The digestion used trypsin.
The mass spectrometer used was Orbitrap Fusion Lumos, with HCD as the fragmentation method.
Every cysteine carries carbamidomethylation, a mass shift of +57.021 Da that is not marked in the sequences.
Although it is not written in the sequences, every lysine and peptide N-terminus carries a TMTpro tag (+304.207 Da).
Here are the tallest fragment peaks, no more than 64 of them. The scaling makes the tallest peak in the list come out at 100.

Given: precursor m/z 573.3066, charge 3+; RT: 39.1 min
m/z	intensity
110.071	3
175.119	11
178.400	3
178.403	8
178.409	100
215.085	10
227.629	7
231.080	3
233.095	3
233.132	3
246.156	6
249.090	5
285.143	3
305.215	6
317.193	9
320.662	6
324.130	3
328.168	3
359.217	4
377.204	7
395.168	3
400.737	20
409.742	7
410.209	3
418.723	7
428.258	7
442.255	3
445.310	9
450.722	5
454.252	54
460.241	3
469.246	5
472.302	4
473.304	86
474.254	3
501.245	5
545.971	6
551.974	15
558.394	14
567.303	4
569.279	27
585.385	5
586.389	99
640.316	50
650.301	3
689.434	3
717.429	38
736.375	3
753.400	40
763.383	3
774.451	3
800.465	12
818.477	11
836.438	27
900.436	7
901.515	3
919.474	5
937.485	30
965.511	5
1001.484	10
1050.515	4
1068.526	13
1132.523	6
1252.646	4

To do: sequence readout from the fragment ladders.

The precursor at m/z 573.3066 with charge 3+ has a neutral mass of 1716.898 Da.

Stepping through the y ions from the C-terminus, beginning from water plus a proton (19.018):
y1 175.119: +156.101 = R
y2 246.156: +71.037 = A
y3 317.193: +71.037 = A
y4 454.252: +137.059 = H
y5 569.279: +115.027 = D
y6 640.316: +71.037 = A
y7 753.400: +113.084 = L/I
y8 900.436: +147.036 = M(+15.99)
y9 1001.484: +101.048 = T
y10 1132.523: +131.039 = M
How far from the last y ion to MH+? 585.38 = a gap that this step does not resolve

b fragments, read from the N-terminus, starting with one proton (1.007):
b2 473.304: +472.297 = perhaps A + P, after taking off the terminal +304.21 (order unknown)
b3 586.389: +113.085 = L/I
b4 717.429: +131.040 = M
b5 818.477: +101.048 = T
b6 965.511: +147.034 = M(+15.99)

Together the steps give (472.297 Da)LMTM[+15.9949]LADHAAR, with each open stretch written as its mass. Read L as L or I.

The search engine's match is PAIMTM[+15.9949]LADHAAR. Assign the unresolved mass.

The gap of 472.297 is [+304.2071]-PA, calculated 472.297.
Peptide mass: 1716.898 Da (calculated).

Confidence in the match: 0.99
Annotated peaks:
586.39	b3
473.30	b2
454.25	y4
640.32	y6
753.40	y7
717.43	b4
937.49	y9-CH4SO
836.44	y8-CH4SO
569.28	y5
551.97	precursor-CH4SO(3+)
558.39	a3
1068.53	y10-CH4SO
800.47	b5-H2O
175.12	y1
818.48	b5
215.09	int MT-H2O
1001.48	y9
317.19	y3
445.31	a2
900.44	y8
227.63	y4(2+)
418.72	y8-CH4SO(2+)
377.20	y7(2+)
1132.52	y10
305.22	cleaved tag
320.66	y6(2+)
246.16	y2
501.25	y9(2+)
965.51	b6
469.25	y9-CH4SO(2+)
249.09	int TM[+15.9949]
450.72	y8(2+)
1252.65	y12-CH4SO
567.30	precursor-H2O(3+)
285.14	y5(2+)
395.17	int ADHA
110.07	immonium H
324.13	int ADH
689.43	a4
231.08	int TM[+15.9949]-H2O
233.10	int MT
901.52	b6-CH4SO
736.38	y7-NH3